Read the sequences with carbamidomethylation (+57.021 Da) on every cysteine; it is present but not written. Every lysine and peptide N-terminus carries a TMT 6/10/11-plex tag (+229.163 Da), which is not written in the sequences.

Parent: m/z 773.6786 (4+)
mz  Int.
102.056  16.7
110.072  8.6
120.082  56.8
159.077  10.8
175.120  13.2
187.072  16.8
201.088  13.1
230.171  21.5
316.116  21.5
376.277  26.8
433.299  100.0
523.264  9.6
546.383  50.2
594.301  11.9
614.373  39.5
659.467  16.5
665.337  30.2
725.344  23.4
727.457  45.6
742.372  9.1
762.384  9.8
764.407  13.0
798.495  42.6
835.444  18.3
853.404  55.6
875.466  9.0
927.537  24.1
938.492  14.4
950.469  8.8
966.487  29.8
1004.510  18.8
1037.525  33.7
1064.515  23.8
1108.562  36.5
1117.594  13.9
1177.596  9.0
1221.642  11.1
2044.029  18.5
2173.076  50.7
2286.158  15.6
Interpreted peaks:
376.28 y1 +K
433.30 y2 +G
546.38 y3 +L
659.47 y4 +L
725.34 b5
853.40 b6 +Q
966.49 b7 +I
1037.53 b8 +A
1108.56 b9 +A
1221.64 b10 +L
2044.03 b18
2173.08 b19 +E
2286.16 b20 +L
938.49 a7
159.08 internal-AS
187.07 internal-AD
102.06 immonium E
110.07 immonium H
120.08 immonium F
230.17 tag ion
Peptide candidates: {"DHGADQIAALASPHSTLEELFLLGK": "99%"}
Formula: C133[13C]8H225N33[15N]2O42; Calculated mass: 3090.6755 Da; Precursor mass error: +3.2 ppm; Matched intensity: 61%; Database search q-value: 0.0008; From protein: NADH-quinone oxidoreductase (nuoG, Q0KCS4); Organism: Cupriavidus necator; Precursor neutral mass: 3090.685 Da

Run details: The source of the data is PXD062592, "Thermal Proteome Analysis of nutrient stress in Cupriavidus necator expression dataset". Organism: Cupriavidus necator H16. Proteins were digested with trypsin. Instrument = Q Exactive. Multiply charged fragments may be listed at their singly charged m/z, since the data were charge-deconvoluted.